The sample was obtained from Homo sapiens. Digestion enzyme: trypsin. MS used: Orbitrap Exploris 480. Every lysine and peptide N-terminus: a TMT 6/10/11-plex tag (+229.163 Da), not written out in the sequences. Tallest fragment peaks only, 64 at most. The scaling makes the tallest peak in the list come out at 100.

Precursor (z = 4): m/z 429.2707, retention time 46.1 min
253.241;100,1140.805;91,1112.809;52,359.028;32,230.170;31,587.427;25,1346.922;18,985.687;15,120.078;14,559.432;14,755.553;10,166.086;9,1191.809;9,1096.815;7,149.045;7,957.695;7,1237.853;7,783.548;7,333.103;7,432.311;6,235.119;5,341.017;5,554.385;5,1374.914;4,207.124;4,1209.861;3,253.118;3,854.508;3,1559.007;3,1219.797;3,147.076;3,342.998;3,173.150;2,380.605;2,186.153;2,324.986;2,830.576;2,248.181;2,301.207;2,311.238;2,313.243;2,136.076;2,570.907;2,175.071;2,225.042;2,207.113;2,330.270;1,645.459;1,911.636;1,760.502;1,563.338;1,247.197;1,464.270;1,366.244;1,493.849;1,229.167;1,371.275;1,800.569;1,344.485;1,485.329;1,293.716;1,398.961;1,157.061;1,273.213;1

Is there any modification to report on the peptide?
Negative.

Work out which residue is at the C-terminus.
The residue is phenylalanine (F).

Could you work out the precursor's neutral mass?
Taking the proton mass 1.00728 off the m/z and then multiplying by 4 gives 1713.054 Da.

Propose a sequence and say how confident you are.
  KPVKPHSSF (very strong, 99%)

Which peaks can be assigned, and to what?
b4 (1140.81), a4 (1112.81), whole tag (230.17), b1 (587.43), a6 (1346.92), imm F (120.08), a1 (559.43), a3 (755.55), y1 (166.09), b5 (1237.85), b3 (783.55), PVK internal (554.39), b6 (1374.91), a5 (1209.86), y2 (253.12), b4^2 (570.91)

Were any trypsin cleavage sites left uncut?
Zero missed sites.